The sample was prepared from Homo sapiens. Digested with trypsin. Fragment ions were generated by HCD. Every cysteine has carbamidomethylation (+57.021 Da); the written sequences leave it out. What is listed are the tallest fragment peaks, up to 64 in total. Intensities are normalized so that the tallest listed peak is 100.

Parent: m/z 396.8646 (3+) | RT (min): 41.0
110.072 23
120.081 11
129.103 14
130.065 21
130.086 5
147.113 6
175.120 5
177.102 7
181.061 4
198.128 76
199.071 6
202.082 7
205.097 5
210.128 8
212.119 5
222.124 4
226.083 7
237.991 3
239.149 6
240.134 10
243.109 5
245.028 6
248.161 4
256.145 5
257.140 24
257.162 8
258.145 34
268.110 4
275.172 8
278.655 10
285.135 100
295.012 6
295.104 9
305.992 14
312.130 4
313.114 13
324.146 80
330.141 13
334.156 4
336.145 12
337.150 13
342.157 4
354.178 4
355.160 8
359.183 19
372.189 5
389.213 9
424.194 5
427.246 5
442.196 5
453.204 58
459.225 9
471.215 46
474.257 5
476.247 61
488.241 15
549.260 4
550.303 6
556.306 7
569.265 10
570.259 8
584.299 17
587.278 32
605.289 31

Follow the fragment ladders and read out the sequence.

With m/z 396.8646 and charge 3+, the precursor has a neutral mass of 1187.572 Da.

y series (read from the C-terminus; start 19.018, water plus a proton):
y1 147.113: +128.095 = K
y2 275.172: +128.059 = Q
y3 389.213: +114.041 = N
y4 476.247: +87.034 = S
y5 605.289: +129.042 = E
The whole peptide (MH+) lies 583.29 above the last y ion, matching residues left unassigned

b series, read from the N-terminus, starting from a proton (1.007):
b2 285.135: +284.128 = a mass that would fit F + H
b3 471.215: +186.080 = W
b4 584.299: +113.084 = L/I

These singly charged ions give only part of the sequence: [284.128 Da]WLESNQK. Leu and Ile weigh the same, so both are written L.

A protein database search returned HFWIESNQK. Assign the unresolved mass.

284.128: HF, 284.127 by calculation
Its calculated mass is 1187.572 Da, and the precursor gives 1187.572.

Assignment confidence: 99%
Annotated peaks: 147.113 = y1 | 275.172 = y2 | 389.213 = y3 | 476.247 = y4 | 605.289 = y5 | 285.135 = b2 | 471.215 = b3 | 584.299 = b4 | 129.103 = y1-H2O | 130.086 = y1-NH3 | 257.162 = y2-H2O | 258.145 = y2-NH3 | 372.189 = y3-NH3 | 459.225 = y4-NH3 | 587.278 = y5-H2O | 453.204 = b3-H2O | 257.140 = a2 | 556.306 = a4 | 202.082 = internal SN | 243.109 = internal NQ | 312.130 = internal SNQ-H2O | 330.141 = internal SNQ | 334.156 = internal FW | 110.072 = imm H | 120.081 = imm F